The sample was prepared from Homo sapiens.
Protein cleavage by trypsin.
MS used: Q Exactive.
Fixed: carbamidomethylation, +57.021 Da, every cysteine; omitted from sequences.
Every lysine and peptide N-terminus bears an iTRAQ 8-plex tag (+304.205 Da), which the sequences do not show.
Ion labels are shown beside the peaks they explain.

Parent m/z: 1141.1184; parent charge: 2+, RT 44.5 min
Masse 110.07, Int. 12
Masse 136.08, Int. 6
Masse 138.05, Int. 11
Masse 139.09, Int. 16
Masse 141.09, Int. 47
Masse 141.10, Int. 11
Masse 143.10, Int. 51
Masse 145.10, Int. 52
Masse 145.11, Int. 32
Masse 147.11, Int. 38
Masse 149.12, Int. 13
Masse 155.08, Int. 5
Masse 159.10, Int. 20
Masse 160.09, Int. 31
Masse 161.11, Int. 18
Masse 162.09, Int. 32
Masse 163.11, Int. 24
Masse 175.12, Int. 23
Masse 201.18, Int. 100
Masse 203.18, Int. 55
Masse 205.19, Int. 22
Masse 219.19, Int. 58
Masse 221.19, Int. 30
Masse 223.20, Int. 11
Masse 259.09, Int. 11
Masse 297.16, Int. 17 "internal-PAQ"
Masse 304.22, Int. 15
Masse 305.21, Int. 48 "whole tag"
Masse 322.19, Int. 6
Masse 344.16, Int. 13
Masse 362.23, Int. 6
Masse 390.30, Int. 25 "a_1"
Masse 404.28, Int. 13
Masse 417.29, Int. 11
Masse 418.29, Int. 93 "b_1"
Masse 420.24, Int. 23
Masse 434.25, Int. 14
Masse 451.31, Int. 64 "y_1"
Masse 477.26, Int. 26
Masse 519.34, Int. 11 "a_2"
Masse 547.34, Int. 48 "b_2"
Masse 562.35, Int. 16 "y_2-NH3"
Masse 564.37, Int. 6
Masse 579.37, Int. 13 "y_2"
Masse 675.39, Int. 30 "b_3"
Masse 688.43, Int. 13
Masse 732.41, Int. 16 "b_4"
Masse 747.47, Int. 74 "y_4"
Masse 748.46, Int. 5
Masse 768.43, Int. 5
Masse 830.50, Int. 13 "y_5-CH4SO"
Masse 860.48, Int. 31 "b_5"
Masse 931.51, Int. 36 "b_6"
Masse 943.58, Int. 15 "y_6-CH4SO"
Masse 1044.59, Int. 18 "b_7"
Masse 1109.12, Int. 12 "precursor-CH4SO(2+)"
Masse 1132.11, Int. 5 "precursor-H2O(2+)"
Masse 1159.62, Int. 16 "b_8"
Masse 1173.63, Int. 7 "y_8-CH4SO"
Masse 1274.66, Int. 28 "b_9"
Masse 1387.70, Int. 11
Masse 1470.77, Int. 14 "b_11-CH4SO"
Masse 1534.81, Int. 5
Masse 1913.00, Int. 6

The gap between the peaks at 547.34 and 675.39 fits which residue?
The gap is 128.05, which matches glutamine (Q), residue mass 128.06.

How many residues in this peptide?
Number of residues: 15.

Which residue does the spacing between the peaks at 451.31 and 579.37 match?
Observed 128.06, residue mass 128.06, matched to glutamine (Q).

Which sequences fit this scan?
LEQGQAIDDLM(ox)PAQK
Estimated probability: 99%
Not ruled out: none found

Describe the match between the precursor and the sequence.
Error -1.0 ppm vs. calculated m/z 1141.1195.